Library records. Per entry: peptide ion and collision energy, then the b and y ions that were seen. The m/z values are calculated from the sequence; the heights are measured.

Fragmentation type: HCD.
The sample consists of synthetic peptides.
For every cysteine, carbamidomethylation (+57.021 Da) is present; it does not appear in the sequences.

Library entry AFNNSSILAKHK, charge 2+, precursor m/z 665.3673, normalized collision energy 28
147.11 26 y1
219.11 45 b2
284.17 66 y2
333.16 15 b3
412.27 20 y3
447.20 12 b4
483.30 35 y4
499.29 10 y9²⁺
534.23 15 b5
556.31 100 y10²⁺
592.31 12 b11²⁺
596.39 33 y5
629.85 42 y11²⁺
709.47 17 y6
734.35 8 b7
796.50 51 y7
883.54 56 y8
997.58 43 y9
1111.62 56 y10

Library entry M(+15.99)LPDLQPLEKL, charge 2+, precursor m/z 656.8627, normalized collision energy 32
132.10 10 y1
260.20 15 y2
261.13 27 b2
364.22 2 y6²⁺
389.24 5 y3
526.80 24 y9²⁺
586.29 4 b5
599.38 60 y5
714.35 3 b6
840.52 11 y7
955.55 10 y8
1052.60 100 y9

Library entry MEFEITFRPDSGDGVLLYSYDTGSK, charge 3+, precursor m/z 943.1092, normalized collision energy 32
147.11 9 y1
234.14 12 y2
261.09 99 b2
291.17 27 y3
392.21 69 y4
408.16 29 b3
507.24 31 y5
537.20 24 b4
650.29 4 b5
670.30 28 y6
751.33 3 b6
757.34 70 y7
763.34 2 b13²⁺
791.85 12 b14²⁺
841.38 6 b15²⁺
887.41 3 y17²⁺
898.40 2 b7
920.40 100 y8
965.46 6 y18²⁺
1033.48 60 y9
1039.00 8 y19²⁺
1054.50 16 b8
1089.52 24 y20²⁺
1146.06 15 y21²⁺
1146.57 63 y10
1210.58 11 y22²⁺
1266.58 11 b10
1284.12 16 y23²⁺
1302.66 11 y12
1348.64 2 y24²⁺
1525.66 6 b13
1561.74 5 y15
1582.68 15 b14
1681.75 10 b15
1794.84 5 b16

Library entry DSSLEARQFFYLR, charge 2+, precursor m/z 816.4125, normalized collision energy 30
175.12 19 y1
288.20 1 y2
290.10 3 b3
403.18 1 b4
451.27 3 y3
517.75 1 b9²⁺
532.22 1 b5
550.80 28 y8²⁺
591.28 1 b10²⁺
598.33 2 y4
715.38 3 y11²⁺
745.40 7 y5
758.90 100 y12²⁺
873.46 7 y6
887.42 1 b8
1034.49 4 b9
1181.56 6 b10
1344.62 6 b11
1457.71 8 b12

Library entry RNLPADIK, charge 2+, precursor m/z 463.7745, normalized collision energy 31
147.11 25 y1
260.20 38 y2
271.15 1 b2
375.22 1 y3
384.24 8 b3
543.31 2 y5
552.33 4 b5
667.35 100 b6
780.44 6 b7

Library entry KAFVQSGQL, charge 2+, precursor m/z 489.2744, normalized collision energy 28
132.10 100 y1
200.14 13 b2
260.16 17 y2
287.67 11 b5²⁺
317.18 7 y3
331.19 7 b6²⁺
347.21 34 b3
359.70 11 b7²⁺
404.21 17 y4
423.73 10 b8²⁺
446.28 74 b4
532.27 19 y5
574.33 56 b5
631.34 6 y6
661.37 33 b6
718.39 48 b7
778.41 2 y7
846.45 95 b8

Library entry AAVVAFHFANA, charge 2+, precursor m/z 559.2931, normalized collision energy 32
143.08 36 b2
204.10 15 y2
242.15 76 b3
275.14 1 y3
341.22 14 b4
412.26 6 b5
422.20 4 y4
438.72 2 y8²⁺
559.32 100 b6
696.38 5 b7
706.33 18 y6
777.37 46 y7
843.45 7 b8
876.44 45 y8
914.49 9 b9
975.50 10 y9
1028.53 1 b10

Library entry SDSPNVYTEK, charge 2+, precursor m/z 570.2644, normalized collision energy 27
147.11 12 y1
203.07 68 b2
276.16 7 y2
290.10 24 b3
377.20 17 y3
425.72 100 y7²⁺
469.23 74 y8²⁺
540.27 41 y4
600.26 4 b6
639.33 21 y5
753.38 27 y6
850.43 100 y7
937.46 53 y8
1052.49 4 y9